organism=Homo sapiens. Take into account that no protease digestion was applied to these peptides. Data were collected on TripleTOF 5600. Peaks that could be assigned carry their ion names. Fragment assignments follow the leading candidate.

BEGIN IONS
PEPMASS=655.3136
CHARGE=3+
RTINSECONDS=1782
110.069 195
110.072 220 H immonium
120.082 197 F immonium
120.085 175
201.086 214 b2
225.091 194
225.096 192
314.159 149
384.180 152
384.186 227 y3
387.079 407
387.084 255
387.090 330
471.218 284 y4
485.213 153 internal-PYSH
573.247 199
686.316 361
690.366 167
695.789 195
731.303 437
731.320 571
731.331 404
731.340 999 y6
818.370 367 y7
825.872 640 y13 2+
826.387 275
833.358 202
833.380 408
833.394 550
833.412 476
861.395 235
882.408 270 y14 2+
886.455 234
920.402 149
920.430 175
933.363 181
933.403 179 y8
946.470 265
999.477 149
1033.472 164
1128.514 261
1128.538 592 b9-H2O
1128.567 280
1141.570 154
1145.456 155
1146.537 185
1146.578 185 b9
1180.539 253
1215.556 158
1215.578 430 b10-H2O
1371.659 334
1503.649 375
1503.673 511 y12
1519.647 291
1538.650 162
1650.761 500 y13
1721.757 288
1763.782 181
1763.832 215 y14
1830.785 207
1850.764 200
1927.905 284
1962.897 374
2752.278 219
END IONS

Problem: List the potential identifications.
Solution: EAIFLRDWDSPYSHDL, probability 99%